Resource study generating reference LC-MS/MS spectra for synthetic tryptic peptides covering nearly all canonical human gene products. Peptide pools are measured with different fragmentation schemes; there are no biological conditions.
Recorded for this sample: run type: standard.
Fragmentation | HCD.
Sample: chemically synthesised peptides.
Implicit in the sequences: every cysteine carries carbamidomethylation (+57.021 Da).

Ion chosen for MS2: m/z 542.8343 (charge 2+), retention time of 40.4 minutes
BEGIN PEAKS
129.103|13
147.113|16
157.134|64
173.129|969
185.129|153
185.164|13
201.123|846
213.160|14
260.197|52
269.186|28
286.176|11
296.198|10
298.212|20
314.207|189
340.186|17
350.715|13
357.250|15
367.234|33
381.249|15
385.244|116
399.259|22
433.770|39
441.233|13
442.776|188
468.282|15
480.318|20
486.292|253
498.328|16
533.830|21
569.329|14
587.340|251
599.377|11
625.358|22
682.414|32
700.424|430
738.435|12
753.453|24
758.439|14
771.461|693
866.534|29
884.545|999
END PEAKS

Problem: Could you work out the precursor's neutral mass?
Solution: 1083.654 Da [(m/z − 1.00728) × 2].

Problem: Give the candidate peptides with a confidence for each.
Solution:
* TVIALTPELK (confident)

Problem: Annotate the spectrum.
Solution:
147.11	y1
260.20	y2
486.29	y4
587.34	y5
700.42	y6
350.72	y6++
771.46	y7
884.55	y8
442.78	y8++
201.12	b2
314.21	b3
385.24	b4
498.33	b5
599.38	b6
129.10	y1-H2O
468.28	y4-H2O
569.33	y5-H2O
682.41	y6-H2O
753.45	y7-H2O
866.53	y8-H2O
433.77	y8-H2O++
296.20	b3-H2O
367.23	b4-H2O
480.32	b5-H2O
173.13	a2
357.25	a4
533.83	prec-H2O++
157.13	int(IA-CO)
185.13	int(IA)
185.16	int(VI-CO)
213.16	int(VI)
286.18	int(ALT)
298.21	int(IAL)
340.19	int(PEL)
399.26	int(IALT)
441.23	int(LTPE)

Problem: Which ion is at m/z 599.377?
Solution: m/z 599.377, ion b6, the first 6 residues (TVIALT), charge 1+.

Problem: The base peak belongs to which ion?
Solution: You are looking at y8 at m/z 884.545, which corresponds to the last 8 residues (IALTPELK), charge 1+.

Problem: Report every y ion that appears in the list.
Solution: y1, y2, y4, y5, y6, y7 and y8.

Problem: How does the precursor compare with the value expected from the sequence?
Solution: The theoretical m/z is 542.8343, which gives an error of +0.1 ppm.